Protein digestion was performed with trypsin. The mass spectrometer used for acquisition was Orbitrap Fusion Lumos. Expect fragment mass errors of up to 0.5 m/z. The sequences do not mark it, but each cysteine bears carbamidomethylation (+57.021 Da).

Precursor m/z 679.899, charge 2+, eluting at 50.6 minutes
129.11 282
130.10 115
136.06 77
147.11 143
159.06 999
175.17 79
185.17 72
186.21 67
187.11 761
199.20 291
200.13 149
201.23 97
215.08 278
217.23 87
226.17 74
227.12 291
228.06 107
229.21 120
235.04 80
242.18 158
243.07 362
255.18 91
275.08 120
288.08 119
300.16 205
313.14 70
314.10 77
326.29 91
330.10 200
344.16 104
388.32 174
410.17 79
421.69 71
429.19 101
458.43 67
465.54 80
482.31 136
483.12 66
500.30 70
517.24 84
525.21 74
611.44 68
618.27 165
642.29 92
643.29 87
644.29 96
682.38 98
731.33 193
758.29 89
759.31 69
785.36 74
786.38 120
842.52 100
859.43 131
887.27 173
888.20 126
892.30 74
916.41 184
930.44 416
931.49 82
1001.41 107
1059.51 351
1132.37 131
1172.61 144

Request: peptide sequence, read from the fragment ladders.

The precursor has m/z 679.899 and charge 2+, which gives a neutral mass of 1357.783 Da.

For the y series, read from the C-terminus and start from water plus a proton (19.018):
y1 147.11: +128.09 = K/Q
y2 275.08: +127.97 = K/Q
y3 388.32: +113.24 = L/I
y4 517.24: +128.92 = E
y5 618.27: +101.03 = T
y6 731.33: +113.06 = L/I
y7 859.43: +128.10 = K/Q
y8 930.44: +71.01 = A
y9 1059.51: +129.07 = E
y10 1172.61: +113.10 = L/I
How far from the last y ion to MH+? 186.18 = a gap consistent with W, or A + D, or E + G, or S + V

Reading the b ions from the N-terminus, with a proton (1.007) as the start:
b 187.11: +186.10 = a gap consistent with W, or A + D, or E + G, or S + V
b 300.16: +113.05 = L/I
b 429.19: +129.03 = E

That gives (186.10 Da)LEA(K/Q)LTEL(K/Q)(K/Q); these steps do not settle the rest. Read L as L or I.

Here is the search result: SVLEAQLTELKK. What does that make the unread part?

The gap of 186.10 is SV, calculated 186.100.
Whole peptide: calculated 1357.782 Da, measured 1357.783.

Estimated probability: 0.99
Explained peaks: 147.11 y1, 159.06 a2, 187.11 b2, 275.08 y2, 300.16 b3, 388.32 y3, 429.19 b4, 517.24 y4, 618.27 y5, 731.33 y6, 842.52 b8 or y7-NH3, 859.43 y7, 930.44 y8, 931.49 y8 isotope, 1059.51 y9, 1172.61 y10